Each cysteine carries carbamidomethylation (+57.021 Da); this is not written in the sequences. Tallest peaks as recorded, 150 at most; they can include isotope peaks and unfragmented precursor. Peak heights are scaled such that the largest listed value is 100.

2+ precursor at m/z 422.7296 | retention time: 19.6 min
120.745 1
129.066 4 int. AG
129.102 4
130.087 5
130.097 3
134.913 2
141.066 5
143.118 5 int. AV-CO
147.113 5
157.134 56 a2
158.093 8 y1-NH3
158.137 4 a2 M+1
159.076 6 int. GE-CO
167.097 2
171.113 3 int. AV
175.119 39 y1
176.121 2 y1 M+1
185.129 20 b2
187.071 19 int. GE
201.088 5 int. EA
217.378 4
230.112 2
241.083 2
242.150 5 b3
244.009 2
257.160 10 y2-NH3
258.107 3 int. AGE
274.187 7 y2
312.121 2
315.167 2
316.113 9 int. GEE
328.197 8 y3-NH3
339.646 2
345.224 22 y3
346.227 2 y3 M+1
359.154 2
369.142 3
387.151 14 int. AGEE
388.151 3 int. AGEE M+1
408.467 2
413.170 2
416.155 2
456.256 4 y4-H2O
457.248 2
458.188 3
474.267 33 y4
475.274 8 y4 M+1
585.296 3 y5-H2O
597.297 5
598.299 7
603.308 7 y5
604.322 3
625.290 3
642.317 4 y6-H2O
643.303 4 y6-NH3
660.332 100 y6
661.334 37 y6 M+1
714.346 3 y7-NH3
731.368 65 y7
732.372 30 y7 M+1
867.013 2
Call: LAGEEAVR
P(correct): 99%
Mods: none
Molecular formula: C35H61N11O13
Mass error: -0.5 ppm
Backbone bonds with an ion: 7 of 7
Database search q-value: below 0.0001
Protein: Fumarate reductase flavoprotein subunit (frdA, B4EWY7)
Species: Proteus mirabilis
Measured neutral mass: 843.445 Da
Order not fixed by the main ion series: none

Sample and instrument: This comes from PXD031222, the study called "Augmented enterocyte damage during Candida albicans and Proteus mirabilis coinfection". The study covers Candida albicans and Proteus mirabilis HI4320. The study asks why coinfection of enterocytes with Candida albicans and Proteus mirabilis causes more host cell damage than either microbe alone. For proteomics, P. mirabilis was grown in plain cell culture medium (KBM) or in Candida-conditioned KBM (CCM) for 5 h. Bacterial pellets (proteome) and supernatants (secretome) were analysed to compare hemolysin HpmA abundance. Sample conditions: strain: HI4320; medium: KBM cell culture medium; treatment: none (unconditioned medium); time: 5 h. Peptides were produced with trypsin as the protease. Measured on Q Exactive HF.